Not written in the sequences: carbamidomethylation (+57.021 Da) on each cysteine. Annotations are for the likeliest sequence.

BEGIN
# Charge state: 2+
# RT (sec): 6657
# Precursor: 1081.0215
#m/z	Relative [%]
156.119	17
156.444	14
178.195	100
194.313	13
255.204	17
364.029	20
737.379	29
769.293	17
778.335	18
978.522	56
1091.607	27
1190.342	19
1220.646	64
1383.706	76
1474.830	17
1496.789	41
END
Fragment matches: 737.379: y7 | 978.522: y9 | 1091.607: y10 | 1220.646: y11 | 1383.706: y12 | 1496.789: y13 | 778.335: b7
Candidate sequences: {"TNGDNYLYEIQLSSITSSR": "90%"}
Theoretical neutral mass: 2160.0335 Da; Share of listed intensity explained: 57%; Bond coverage: 6 of 18; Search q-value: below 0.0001; Protein match: Cation-independent mannose-6-phosphate receptor (IGF2R, P11717); Residues: 2166-2184; Precursor neutral mass: 2160.028 Da; Residues whose order the peaks leave open: T1-Y6, Q11-L12, S13-R19

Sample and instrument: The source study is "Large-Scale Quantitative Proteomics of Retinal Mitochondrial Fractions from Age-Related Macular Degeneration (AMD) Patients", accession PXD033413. The biological source of the sample is Homo sapiens. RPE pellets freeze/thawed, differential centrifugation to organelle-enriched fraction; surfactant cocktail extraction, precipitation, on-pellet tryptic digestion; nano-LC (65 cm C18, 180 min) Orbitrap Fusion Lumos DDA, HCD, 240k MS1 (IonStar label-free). The sample: material: retinal pigment epithelium, organelle-enriched fraction; clinical group: no AMD (Minnesota Grading System stage 1). Proteolysis: trypsin. Acquired on Orbitrap Fusion Lumos.